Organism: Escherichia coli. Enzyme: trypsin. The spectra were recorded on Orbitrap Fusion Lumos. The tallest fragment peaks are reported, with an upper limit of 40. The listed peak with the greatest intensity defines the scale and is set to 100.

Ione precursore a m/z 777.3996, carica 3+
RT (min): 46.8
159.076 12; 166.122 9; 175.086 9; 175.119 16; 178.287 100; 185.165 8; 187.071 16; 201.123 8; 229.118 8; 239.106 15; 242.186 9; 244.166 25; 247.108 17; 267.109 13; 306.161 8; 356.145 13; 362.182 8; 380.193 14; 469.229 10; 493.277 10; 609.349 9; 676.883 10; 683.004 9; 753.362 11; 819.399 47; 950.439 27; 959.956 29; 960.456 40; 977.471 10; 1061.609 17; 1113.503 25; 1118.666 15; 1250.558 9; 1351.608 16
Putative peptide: GLLKPEEIVTHYMPFEEAAR - 90%
Modifications: none | Formula: C106H164N26O31S | Explained intensity: 42% | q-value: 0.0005 | Taxon: Escherichia coli | Residues whose order the peaks leave open: G1-L3, P5-V9, P14-A19
Assignments:
| m/z | ion |
|---|---|
| 175.12 | y1 |
| 819.40 | y7 |
| 950.44 | y8 |
| 1113.50 | y9 |
| 1250.56 | y10 |
| 1351.61 | y11 |
| 959.96 | y16++ |
| 683.00 | y17+++ |
| 609.35 | b11++ |
| 356.15 | internal PEE |
| 469.23 | internal PEEI |
| 960.46 | y16++ M+1 |